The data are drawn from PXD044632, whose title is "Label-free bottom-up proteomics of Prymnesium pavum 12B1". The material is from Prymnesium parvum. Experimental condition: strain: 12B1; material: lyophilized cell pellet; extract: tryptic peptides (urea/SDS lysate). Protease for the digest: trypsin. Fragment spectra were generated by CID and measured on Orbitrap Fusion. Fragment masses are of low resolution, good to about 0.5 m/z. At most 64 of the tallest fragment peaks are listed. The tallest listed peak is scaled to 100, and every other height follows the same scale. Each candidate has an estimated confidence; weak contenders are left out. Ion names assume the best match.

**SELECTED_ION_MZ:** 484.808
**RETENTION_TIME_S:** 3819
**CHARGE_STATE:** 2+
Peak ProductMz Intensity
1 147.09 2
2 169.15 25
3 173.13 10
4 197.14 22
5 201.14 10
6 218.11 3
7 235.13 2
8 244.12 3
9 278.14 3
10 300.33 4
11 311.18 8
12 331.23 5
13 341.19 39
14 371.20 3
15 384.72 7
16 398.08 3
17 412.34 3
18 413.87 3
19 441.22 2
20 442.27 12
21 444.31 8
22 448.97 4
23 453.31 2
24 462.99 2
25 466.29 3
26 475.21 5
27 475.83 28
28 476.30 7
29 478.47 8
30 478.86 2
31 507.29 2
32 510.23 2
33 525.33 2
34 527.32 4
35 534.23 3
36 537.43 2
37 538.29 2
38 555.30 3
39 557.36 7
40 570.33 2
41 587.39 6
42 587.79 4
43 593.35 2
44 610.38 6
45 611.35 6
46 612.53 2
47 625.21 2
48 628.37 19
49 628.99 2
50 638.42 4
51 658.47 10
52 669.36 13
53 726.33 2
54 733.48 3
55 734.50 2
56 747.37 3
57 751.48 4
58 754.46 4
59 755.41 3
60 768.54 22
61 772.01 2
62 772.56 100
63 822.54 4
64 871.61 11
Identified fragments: y1 +K 147.09 | y2 +A 218.11 | y3 +L 331.23 | y4 +L 444.31 | y5 +L 557.36 | y6 +T 658.47 | y7 +N 772.56 | y8 +V 871.61 | b2 +PV 197.14 | b3 +N 311.18 | b4 +T 412.34 | b5 +L 525.33 | b6 +L 638.42 | b7 +L 751.48 | b8 +A 822.54 | y2-17 201.14 | y7-18 754.46 | b5-18 507.29 | b7-18 733.48 | a2 169.15 | a6 610.38 | precursor-18(2+) 475.83
Peptide call: PVNTLLLAK
Conf.: 0.99
Molecular formula: C45H81N11O12; Calculated mass: 967.6066 Da; Explained intensity: 54%; Cleavages seen: 8 of 8; Source protein: Succinate--CoA ligase [ADP-forming] subunit beta, mitochondrial (AB1Y20_012621, A0AB34IL53); Position in protein: 116-124; Species: Prymnesium parvum